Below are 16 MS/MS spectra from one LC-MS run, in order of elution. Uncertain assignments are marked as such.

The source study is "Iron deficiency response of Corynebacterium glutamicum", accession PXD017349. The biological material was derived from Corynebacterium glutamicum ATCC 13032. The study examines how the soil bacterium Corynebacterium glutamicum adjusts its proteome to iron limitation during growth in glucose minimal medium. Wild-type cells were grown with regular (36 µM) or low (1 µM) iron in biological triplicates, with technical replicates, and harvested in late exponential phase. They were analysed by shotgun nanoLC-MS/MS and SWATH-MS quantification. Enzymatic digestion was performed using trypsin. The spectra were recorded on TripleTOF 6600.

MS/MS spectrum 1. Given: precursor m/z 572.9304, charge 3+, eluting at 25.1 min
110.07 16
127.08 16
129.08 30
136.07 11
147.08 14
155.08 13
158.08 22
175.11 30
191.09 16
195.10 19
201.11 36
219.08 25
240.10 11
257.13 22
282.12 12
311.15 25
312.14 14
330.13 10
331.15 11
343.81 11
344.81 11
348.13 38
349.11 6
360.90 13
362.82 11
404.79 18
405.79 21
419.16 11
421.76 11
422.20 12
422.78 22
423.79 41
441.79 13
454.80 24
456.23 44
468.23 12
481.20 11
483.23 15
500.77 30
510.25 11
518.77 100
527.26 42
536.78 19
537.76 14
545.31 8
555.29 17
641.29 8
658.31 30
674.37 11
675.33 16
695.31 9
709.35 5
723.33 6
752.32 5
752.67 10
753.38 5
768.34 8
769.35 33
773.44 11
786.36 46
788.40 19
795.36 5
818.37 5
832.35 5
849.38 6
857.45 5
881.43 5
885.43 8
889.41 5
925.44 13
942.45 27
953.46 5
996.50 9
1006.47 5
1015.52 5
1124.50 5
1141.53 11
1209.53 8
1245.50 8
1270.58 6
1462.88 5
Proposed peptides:
1. M[Oxidation]AEVEQAGVQMAGHSR (prob. 0.99)
Fragment matches:
mz,ion
456.23,y4
527.26,y5 +A
658.31,y6 +M
786.36,y7 +Q
885.43,y8 +V
942.45,y9 +G
1270.58,y12 +EQA
832.35,b8
510.25,y5-NH3
641.29,y6-NH3
768.34,y7-H2O
925.44,y9-NH3
155.08,b2-CH4SO
191.09,a2
282.12,internal GHS

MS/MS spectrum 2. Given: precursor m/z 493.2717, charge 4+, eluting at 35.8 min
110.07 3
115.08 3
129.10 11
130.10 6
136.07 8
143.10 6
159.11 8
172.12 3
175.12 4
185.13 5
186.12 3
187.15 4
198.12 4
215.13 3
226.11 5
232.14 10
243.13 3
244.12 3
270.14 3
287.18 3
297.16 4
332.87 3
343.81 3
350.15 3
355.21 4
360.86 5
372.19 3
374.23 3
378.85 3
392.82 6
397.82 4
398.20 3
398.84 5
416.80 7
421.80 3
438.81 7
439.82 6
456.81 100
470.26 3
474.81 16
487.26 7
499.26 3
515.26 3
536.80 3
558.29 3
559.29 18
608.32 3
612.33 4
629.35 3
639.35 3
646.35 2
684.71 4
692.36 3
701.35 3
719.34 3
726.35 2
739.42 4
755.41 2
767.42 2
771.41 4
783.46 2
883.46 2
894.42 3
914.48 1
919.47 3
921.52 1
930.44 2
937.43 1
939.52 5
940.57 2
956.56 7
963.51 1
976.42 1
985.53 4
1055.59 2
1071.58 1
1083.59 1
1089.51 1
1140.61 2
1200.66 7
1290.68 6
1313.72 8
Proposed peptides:
1. ATDKAAVLEDLKRPTEGR (prob. 0.99)
Fragment matches:
mz,ion
175.12,y1 +R
232.14,y2 +G
559.29,y5 +PTE
956.56,y8 +LKR
1071.58,y9 +D
1200.66,y10 +E
1313.72,y11 +L
487.26,b5
558.29,b6 +A
398.20,b4-H2O
639.35,b7-H2O

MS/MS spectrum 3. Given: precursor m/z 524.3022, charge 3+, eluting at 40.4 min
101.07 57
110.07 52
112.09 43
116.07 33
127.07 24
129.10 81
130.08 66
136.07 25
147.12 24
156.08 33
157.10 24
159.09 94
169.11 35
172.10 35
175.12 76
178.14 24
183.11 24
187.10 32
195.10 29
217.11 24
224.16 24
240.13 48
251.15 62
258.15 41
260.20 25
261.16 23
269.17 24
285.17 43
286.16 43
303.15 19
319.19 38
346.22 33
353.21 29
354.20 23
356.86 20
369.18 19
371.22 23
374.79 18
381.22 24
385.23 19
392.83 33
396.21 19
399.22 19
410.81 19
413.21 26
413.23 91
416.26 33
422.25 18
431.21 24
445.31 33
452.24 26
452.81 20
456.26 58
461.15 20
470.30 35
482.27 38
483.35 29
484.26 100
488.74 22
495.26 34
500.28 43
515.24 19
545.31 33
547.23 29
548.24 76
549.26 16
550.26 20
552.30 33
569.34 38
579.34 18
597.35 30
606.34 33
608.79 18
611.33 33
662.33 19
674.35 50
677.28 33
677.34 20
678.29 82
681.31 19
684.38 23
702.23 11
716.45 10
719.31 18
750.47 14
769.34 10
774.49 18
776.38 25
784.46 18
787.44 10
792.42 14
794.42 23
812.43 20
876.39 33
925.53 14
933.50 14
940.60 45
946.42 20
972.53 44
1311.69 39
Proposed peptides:
1. RQQALSQLEKEIK (prob. 0.90)
Fragment matches:
mz,ion
260.20,y2 +IK
285.17,b2 +RQ
413.23,b3 +Q
484.26,b4 +A
597.35,b5 +L
684.38,b6 +S
812.43,b7 +Q
925.53,b8 +L
1311.69,b11 +EKE
129.10,y1-H2O
371.22,y3-H2O
579.34,b5-H2O
794.42,b7-H2O
385.23,a3
101.07,immonium Q
112.09,immonium R-NH3
Probably mixed in: KLEVQVSDEELQR (3+, m/z 524.94): y1 175.12, y3 416.26, b4 470.30, y5 674.35, b7 784.46

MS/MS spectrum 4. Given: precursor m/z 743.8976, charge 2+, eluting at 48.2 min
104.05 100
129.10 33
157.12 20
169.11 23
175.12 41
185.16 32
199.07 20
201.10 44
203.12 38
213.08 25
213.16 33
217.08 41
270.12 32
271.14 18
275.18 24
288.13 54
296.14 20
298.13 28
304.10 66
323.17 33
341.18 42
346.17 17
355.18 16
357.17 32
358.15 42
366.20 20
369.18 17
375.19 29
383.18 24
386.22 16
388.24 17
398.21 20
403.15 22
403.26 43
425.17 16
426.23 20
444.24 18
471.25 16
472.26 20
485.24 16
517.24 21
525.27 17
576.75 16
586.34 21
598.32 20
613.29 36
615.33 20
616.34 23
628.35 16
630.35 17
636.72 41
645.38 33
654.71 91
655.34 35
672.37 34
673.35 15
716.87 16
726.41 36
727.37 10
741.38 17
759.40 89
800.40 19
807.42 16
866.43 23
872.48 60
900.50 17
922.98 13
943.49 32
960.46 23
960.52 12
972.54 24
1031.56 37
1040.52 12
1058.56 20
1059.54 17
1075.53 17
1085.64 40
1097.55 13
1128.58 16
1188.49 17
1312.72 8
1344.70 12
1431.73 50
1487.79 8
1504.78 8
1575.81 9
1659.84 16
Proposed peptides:
1. GDMVLVISGPDKGAK (prob. 0.90)
Fragment matches:
mz,ion
275.18,y3 +GAK
403.26,y4 +K
672.37,y7 +GPD
759.40,y8 +S
872.48,y9 +I
304.10,b3 +GDM
615.33,b6 +VLV
129.10,y1-H2O
598.32,y6-NH3
655.34,y7-NH3
741.38,y8-H2O
398.21,internal GPDK
104.05,immonium M

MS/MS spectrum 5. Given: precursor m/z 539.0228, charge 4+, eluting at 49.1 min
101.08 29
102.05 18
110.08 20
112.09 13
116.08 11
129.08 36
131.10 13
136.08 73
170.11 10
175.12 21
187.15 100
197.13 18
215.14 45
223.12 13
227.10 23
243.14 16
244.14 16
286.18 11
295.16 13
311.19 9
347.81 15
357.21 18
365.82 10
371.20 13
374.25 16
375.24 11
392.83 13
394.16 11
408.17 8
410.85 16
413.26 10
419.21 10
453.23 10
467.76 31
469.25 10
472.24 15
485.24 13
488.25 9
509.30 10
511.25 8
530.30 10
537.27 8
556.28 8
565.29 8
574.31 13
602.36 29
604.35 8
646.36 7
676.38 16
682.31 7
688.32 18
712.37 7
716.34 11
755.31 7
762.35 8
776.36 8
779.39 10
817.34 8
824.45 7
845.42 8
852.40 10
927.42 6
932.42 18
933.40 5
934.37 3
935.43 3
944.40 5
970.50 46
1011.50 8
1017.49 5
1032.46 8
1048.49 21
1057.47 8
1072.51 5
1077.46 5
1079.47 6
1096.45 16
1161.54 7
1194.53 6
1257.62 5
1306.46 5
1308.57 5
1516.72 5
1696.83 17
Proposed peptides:
1. TLEIYSERLSDEDVEKAR (prob. 0.90)
Fragment matches:
mz,ion
175.12,y1 +R
374.25,y3 +KA
602.36,y5 +VE
1048.49,y9
1696.83,y14
453.23,y15^4+ +I
215.14,b2 +TL
776.36,b13^2+
1516.72,y13-NH3
197.13,b2-H2O
187.15,a2
102.05,immonium E
136.08,immonium Y

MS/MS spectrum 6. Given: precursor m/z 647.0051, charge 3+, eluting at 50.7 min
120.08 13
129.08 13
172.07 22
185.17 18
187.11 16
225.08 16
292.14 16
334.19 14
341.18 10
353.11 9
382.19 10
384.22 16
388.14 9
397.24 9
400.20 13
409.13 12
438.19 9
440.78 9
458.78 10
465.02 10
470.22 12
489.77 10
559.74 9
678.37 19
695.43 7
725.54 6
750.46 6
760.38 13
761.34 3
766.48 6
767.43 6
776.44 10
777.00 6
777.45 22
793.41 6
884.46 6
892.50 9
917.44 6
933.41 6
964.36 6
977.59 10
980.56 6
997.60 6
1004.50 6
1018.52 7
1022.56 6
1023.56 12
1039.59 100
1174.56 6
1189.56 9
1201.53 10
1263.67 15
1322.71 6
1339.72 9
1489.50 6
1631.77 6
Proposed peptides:
1. NGDTIVGGADPRREGVVLGG (prob. 0.60)
Fragment matches:
mz,ion
1039.59,y10
1339.72,y14
776.44,y16^2+ +IV
884.46,y18^2+ +DT
172.07,b2 +NG
388.14,b4 +DT
1022.56,y10-NH3
1322.71,y14-NH3
767.43,y16-H2O^2+

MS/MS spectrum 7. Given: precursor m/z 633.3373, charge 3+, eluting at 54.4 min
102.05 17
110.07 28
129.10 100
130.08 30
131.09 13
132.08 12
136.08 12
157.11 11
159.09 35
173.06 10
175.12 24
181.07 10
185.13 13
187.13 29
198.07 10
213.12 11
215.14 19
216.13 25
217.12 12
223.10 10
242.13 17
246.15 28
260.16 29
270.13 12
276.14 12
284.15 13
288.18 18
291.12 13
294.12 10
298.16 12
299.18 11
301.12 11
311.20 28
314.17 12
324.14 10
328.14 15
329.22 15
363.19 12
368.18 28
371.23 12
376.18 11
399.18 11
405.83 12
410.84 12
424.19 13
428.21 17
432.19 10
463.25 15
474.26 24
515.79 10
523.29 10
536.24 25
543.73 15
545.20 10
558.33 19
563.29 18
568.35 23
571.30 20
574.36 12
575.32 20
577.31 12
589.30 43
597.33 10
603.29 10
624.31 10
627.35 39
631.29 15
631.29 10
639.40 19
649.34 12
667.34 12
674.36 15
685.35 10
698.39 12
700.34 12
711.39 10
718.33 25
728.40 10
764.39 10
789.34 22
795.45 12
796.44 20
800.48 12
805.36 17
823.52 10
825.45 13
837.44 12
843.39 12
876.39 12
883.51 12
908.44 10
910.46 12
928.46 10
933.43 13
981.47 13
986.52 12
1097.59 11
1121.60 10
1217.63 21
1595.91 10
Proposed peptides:
1. SKLTGTWTLDPAHTEIK (prob. 0.90)
Fragment matches:
mz,ion
627.35,y5
314.17,y5^2+
698.39,y6 +A
795.45,y7 +P
910.46,y8 +D
216.13,b2 +SK
329.22,b3 +L
129.10,y1-H2O
371.23,y3-H2O
571.30,b6-NH3
110.07,immonium H

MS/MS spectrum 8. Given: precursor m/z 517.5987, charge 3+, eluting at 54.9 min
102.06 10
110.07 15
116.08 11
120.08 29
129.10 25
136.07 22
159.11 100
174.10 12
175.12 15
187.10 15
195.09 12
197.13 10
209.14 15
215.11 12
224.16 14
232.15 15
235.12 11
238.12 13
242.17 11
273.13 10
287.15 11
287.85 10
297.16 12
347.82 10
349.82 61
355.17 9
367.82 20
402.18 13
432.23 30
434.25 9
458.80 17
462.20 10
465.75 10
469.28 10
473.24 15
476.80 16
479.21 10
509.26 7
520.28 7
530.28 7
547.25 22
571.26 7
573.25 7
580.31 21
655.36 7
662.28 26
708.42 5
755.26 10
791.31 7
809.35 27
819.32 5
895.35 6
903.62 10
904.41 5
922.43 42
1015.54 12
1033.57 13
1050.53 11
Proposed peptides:
1. SVNSLKLFDDAEGR (prob. 0.90)
Fragment matches:
mz,ion
432.23,y4
547.25,y5 +D
662.28,y6 +D
809.35,y7 +F
922.43,y8 +L
1050.53,y9 +K
215.11,y2-NH3
159.11,a2
120.08,immonium F

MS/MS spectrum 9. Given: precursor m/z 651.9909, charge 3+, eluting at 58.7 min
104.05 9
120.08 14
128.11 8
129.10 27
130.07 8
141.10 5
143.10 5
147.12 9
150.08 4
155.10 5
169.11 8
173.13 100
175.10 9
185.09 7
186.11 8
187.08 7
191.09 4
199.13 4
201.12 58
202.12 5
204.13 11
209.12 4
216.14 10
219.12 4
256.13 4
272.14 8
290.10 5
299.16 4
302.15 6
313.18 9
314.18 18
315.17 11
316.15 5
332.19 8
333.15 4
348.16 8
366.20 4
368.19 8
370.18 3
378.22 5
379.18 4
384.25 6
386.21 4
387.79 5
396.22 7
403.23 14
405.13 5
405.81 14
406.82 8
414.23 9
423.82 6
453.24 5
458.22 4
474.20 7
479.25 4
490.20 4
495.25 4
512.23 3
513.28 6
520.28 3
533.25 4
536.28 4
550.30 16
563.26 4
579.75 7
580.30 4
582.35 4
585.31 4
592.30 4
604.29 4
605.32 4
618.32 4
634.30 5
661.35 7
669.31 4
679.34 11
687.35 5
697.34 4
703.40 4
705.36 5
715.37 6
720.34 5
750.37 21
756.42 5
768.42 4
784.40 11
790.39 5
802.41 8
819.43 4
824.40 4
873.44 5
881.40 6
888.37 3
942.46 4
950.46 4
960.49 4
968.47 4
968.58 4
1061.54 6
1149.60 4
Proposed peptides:
1. SLAPSKTVSDSMAEFAQGK (prob. 0.99)
Fragment matches:
mz,ion
147.12,y1 +K
204.13,y2 +G
332.19,y3 +Q
403.23,y4 +A
550.30,y5 +F
679.34,y6 +E
750.37,y7 +A
968.47,y9 +SM
201.12,b2 +SL
129.10,y1-H2O
314.18,y3-H2O
315.17,y3-NH3
386.21,y4-NH3
173.13,a2
256.13,internal APS
290.10,internal SDS
348.16,internal AEF
104.05,immonium M
120.08,immonium F

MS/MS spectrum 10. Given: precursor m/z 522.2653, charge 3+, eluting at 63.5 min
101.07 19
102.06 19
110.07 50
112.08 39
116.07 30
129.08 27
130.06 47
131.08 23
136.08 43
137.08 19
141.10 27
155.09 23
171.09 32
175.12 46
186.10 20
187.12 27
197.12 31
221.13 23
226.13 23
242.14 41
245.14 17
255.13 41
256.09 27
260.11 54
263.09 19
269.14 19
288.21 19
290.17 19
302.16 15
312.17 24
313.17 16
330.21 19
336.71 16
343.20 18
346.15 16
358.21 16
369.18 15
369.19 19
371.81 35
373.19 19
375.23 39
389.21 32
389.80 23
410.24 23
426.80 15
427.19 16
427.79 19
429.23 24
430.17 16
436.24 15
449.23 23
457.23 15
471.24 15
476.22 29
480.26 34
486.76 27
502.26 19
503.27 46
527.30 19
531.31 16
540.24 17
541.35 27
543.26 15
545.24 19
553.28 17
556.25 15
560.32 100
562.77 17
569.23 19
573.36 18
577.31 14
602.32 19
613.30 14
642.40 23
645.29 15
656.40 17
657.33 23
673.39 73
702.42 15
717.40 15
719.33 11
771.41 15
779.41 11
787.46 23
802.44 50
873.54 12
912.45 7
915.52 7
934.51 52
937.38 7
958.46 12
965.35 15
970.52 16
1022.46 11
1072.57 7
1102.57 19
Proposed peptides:
1. MMQTSAIELGQSLR (prob. 0.99)
Fragment matches:
mz,ion
175.12,y1 +R
288.21,y2 +L
375.23,y3 +S
560.32,y5 +GQ
673.39,y6 +L
802.44,y7 +E
915.52,y8 +I
263.09,b2 +MM
358.21,y3-NH3
101.07,immonium Q

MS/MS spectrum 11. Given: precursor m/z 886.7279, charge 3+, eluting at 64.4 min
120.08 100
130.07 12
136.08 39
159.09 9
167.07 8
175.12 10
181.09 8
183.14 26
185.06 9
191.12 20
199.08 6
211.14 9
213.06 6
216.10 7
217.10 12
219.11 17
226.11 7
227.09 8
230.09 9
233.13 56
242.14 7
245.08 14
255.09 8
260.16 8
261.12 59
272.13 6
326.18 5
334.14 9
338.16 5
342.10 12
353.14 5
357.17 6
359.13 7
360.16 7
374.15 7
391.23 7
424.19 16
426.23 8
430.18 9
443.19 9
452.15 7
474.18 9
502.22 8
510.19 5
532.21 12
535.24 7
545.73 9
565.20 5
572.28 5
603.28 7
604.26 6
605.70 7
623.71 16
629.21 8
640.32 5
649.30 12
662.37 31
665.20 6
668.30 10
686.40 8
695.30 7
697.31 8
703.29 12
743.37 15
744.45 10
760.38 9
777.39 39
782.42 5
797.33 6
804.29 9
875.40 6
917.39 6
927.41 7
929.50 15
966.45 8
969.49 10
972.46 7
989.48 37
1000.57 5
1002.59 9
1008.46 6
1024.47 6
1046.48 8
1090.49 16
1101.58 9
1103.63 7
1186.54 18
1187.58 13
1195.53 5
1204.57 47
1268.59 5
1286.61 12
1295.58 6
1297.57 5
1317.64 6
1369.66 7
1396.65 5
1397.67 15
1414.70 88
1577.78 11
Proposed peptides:
1. FADNEDEPYYPINTPDDRDMLK (prob. 0.90)
Fragment matches:
mz,ion
391.23,y3 +MLK
662.37,y5 +RD
777.39,y6 +D
989.48,y8 +PD
1204.57,y10 +NT
1317.64,y11 +I
1414.70,y12 +P
1577.78,y13 +Y
219.11,b2 +FA
334.14,b3 +D
875.40,y7-NH3
972.46,y8-NH3
1186.54,y10-H2O
1397.67,y12-NH3
430.18,b4-H2O
191.12,a2
360.16,internal DML
424.19,internal PYY
120.08,immonium F
136.08,immonium Y

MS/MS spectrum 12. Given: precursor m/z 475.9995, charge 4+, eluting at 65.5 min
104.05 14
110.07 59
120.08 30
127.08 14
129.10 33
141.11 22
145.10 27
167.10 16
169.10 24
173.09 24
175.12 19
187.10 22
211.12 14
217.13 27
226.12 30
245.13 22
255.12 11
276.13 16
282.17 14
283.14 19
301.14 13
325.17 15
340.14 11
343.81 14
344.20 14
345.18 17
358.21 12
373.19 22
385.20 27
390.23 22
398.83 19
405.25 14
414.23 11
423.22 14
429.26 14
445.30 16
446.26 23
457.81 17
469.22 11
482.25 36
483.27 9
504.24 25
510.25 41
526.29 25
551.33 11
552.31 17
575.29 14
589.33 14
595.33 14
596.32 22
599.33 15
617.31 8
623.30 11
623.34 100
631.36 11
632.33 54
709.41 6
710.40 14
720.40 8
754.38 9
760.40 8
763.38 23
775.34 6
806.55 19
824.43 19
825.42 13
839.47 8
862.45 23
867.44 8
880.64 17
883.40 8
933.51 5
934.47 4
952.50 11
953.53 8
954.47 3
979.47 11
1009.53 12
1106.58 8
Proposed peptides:
1. ATPAFGHLPFVMGEGNKK (prob. 0.90)
Fragment matches:
mz,ion
632.33,y6
763.38,y7 +M
862.45,y8 +V
1009.53,y9 +F
1106.58,y10 +P
173.09,b2 +AT
129.10,y1-H2O
373.19,y7-H2O^2+
423.22,y8-NH3^2+
104.05,immonium M
110.07,immonium H
120.08,immonium F

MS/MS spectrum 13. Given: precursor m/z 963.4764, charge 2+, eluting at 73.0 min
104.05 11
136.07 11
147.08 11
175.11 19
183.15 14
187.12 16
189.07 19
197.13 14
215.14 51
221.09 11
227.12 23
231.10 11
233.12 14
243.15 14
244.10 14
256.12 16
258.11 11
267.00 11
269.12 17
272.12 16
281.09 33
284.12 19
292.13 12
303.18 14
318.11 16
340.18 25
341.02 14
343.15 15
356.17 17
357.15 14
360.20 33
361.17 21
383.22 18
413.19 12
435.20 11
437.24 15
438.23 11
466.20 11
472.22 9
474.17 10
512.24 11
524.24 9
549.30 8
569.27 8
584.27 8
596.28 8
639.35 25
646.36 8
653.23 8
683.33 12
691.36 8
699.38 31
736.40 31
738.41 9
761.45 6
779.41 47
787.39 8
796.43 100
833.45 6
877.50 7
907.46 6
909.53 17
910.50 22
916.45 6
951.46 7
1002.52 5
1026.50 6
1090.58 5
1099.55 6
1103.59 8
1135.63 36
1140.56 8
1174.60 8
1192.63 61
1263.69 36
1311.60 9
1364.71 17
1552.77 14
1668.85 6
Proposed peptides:
1. EIMGMTAGPELPPLEGQR (prob. 0.99)
Fragment matches:
mz,ion
303.18,y2 +QR
360.20,y3 +G
699.38,y6 +PLE
796.43,y7 +P
909.53,y8 +L
1135.63,y10 +PE
1192.63,y11 +G
1263.69,y12 +A
1364.71,y13 +T
1552.77,y15 +GM
472.22,y4-NH3
779.41,y7-NH3
1174.60,y11-H2O
356.17,b3-H2O
413.19,b4-H2O
215.14,a2
284.12,internal GPE
340.18,internal PEL
437.24,internal PELP
104.05,immonium M

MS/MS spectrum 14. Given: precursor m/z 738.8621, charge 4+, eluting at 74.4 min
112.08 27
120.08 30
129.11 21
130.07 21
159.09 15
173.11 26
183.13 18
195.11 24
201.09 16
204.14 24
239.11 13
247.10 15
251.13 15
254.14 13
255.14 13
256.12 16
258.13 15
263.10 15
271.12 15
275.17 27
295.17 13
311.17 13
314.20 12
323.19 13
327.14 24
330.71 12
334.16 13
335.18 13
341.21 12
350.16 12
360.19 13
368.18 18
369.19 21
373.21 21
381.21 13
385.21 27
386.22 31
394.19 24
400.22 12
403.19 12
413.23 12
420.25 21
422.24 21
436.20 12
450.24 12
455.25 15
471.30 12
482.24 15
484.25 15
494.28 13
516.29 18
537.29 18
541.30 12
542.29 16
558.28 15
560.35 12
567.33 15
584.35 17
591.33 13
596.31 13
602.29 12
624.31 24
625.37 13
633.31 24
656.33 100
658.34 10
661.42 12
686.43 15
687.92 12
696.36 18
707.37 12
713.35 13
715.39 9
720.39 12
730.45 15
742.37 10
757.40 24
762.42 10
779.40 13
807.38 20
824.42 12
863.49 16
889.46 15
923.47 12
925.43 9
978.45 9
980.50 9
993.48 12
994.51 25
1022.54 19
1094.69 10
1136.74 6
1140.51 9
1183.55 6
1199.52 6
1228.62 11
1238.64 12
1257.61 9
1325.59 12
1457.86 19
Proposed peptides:
1. RLDVGDTPPAFSLPNDSGSTTSLSDFAGK (prob. 0.90)
Fragment matches:
mz,ion
204.14,y2 +GK
275.17,y3 +A
422.24,y4 +F
624.31,y6 +SD
369.19,y7^2+ +L
824.42,y8 +S
1257.61,y13
385.21,b3 +RLD
656.33,b6 +VGD
757.40,b7 +T
1022.54,b10 +PPA
360.19,y7-H2O^2+
807.38,y8-NH3
1238.64,b12-H2O
120.08,immonium F

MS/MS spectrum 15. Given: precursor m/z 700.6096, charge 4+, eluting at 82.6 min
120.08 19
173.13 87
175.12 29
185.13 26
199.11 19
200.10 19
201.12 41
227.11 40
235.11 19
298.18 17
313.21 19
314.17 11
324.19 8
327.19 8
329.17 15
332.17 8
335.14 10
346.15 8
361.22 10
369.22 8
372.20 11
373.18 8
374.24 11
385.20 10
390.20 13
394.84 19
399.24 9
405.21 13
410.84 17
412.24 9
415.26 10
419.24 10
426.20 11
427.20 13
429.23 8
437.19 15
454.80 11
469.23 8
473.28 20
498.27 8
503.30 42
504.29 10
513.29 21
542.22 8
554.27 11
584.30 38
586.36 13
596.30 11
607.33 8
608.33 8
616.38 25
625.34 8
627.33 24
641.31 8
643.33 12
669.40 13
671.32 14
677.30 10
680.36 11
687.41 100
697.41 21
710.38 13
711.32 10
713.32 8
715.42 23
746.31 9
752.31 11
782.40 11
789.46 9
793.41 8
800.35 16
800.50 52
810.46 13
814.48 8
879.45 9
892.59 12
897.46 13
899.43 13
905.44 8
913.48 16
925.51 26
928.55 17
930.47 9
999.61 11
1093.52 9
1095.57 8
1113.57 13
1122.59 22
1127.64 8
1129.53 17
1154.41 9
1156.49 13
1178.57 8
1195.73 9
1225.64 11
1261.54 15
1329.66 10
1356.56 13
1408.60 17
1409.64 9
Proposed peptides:
1. SILSEFGLHETDTGSPEAQIALLTNR (prob. 0.90)
Fragment matches:
mz,ion
175.12,y1 +R
503.30,y4 +LTN
616.38,y5 +L
687.41,y6 +A
800.50,y7 +I
928.55,y8 +Q
793.41,y15^2+
201.12,b2 +SI
1113.57,b10
1329.66,b12 +TD
372.20,y3-H2O
373.18,y3-NH3
669.40,y6-H2O
173.13,a2
120.08,immonium F

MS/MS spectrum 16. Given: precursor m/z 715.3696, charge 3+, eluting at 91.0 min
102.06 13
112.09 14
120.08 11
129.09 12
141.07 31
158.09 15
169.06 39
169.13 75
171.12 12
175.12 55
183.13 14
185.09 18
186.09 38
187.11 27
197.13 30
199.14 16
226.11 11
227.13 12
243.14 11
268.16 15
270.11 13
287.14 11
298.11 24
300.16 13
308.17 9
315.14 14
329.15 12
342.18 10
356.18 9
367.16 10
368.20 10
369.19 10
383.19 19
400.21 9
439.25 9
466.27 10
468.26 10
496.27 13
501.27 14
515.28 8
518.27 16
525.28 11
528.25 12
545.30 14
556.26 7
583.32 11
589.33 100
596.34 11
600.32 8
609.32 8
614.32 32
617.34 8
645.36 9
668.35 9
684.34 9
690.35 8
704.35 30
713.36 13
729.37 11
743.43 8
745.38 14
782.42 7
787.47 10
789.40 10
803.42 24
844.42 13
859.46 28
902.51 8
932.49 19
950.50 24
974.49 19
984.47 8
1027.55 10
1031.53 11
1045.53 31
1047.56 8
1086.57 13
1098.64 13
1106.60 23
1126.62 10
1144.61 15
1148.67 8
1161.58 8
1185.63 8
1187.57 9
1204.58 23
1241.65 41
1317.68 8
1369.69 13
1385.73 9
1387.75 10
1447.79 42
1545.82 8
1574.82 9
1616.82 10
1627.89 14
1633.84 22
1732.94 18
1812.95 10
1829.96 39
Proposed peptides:
1. ANEPVADLLDRFVDATIER (prob. 0.99)
Fragment matches:
mz,ion
175.12,y1 +R
589.33,y5
704.35,y6 +D
803.42,y7 +V
950.50,y8 +F
1106.60,y9 +R
1447.79,y12 +LLD
1633.84,y14 +AD
1732.94,y15 +V
1829.96,y16 +P
186.09,b2 +AN
400.21,y3-NH3
501.27,y4-NH3
932.49,y8-H2O
1204.58,y10-NH3
1317.68,y11-NH3
1545.82,y13-NH3
1616.82,y14-NH3
1812.95,y16-NH3
169.06,b2-NH3
298.11,b3-NH3
158.09,a2
287.14,a3
268.16,internal PVA
383.19,internal PVAD
496.27,internal PVADL
102.06,immonium E
112.09,immonium R-NH3
120.08,immonium F